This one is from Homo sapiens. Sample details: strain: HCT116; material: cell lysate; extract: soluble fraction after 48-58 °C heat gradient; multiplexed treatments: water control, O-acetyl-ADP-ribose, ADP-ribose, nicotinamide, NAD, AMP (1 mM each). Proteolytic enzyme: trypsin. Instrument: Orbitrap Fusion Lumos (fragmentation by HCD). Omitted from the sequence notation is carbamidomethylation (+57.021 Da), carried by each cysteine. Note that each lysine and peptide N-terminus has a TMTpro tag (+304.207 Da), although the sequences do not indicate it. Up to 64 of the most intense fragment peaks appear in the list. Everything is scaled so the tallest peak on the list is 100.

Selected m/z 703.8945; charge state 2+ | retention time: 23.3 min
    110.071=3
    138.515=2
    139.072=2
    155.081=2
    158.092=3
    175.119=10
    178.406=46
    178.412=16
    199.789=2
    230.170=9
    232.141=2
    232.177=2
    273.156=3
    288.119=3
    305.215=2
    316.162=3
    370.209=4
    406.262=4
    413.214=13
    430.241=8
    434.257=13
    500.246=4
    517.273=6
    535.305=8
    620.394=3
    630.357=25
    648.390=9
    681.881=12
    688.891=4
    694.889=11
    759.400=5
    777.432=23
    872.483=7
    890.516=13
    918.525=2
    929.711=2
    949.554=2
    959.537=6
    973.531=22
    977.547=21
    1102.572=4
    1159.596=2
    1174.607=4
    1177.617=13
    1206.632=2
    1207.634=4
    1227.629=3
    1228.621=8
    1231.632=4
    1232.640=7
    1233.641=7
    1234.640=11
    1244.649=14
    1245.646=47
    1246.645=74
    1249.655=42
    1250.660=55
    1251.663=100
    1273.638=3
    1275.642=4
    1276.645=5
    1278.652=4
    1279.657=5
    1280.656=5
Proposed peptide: ETIELSPTGR
Conf.: almost certain, 99%
Elemental formula: C54[13C]7H104N14[15N]2O21
Mass error: +0.5 ppm
Explained intensity: 29%
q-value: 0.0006
Protein: Lymphoid-specific helicase (HELLS, Q9NRZ9)
Position in protein: 498-507
Organism: Homo sapiens
Fragment annotation: 175.12 is y1, 232.14 is y2, 430.24 is y4, 517.27 is y5, 630.36 is y6, 759.40 is y7, 872.48 is y8, 973.53 is y9, 434.26 is b1, 535.31 is b2, 648.39 is b3, 777.43 is b4, 890.52 is b5, 977.55 is b6, 158.09 is y1-17, 316.16 is y3-17, 413.21 is y4-17, 500.25 is y5-17, 959.54 is b6-18, 406.26 is a1, 620.39 is a3, 949.55 is a6, 694.89 is p-18(2+), 305.22 is intact tag